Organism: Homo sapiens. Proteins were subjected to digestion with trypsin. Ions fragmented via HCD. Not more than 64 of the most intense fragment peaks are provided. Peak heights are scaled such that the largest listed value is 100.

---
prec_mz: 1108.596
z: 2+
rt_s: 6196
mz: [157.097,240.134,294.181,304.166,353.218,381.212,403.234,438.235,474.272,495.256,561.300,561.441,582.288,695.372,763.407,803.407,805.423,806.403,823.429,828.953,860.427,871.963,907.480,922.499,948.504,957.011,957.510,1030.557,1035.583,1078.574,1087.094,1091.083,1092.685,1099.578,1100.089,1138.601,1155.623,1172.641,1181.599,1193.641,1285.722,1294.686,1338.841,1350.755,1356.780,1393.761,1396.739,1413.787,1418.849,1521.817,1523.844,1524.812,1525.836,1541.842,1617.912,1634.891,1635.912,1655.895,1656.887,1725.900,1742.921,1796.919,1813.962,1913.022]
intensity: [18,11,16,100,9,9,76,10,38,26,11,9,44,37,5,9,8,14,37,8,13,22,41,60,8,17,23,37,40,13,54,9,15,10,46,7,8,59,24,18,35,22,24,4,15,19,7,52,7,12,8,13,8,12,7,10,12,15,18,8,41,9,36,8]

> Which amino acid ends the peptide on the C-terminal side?
Lysine [K].

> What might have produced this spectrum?
(+43.01)-LFVASNQGALHIVQLSGGSFK (99%)

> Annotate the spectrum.
304.166 = b2, 403.234 = b3, 922.499 = y9, 1172.641 = y11, 1413.787 = y14, 1100.089 = precursor-17(2+), 582.288 = y6, 1742.921 = y17, 907.480 = y18(2+), 1035.583 = y10, 474.272 = b4, 1030.557 = y20(2+), 695.372 = y7, 823.429 = y8, 1813.962 = y18, 1285.722 = y12, 495.256 = y5, 1181.599 = b11, 957.510 = y19(2+) iso1, 871.963 = y17(2+), 1294.686 = b12, 1393.761 = b13, 157.097 = b1, 1656.887 = y16 iso1, 957.011 = y19(2+), 294.181 = y2, 1655.895 = y16, 806.403 = y8-17, 860.427 = b8, 1524.812 = y15-17, 1521.817 = b14, 1541.842 = y15, 561.300 = b5, 1634.891 = b15, 438.235 = y4, 1099.578 = precursor-18(2+), 381.212 = y3, 1796.919 = y18-17, 803.407 = b7, 948.504 = y19-17(2+), 1725.900 = y17-17, 805.423 = y8-18, 1155.623 = y11-17, 1913.022 = y19, 1523.844 = y15-18

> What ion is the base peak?
The ion at m/z 304.166 is b2, corresponding to the first 2 residues (LF), charge 1+.

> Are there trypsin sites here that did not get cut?
Missed cleavages: none.

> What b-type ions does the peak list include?
b1, b2, b3, b4, b5, b7, b8, b11, b12, b13, b14 and b15.

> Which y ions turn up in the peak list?
y2, y3, y4, y5, y6, y7, y8, y9, y10, y11, y12, y14, y15, y16, y17, y18, y19 and y20.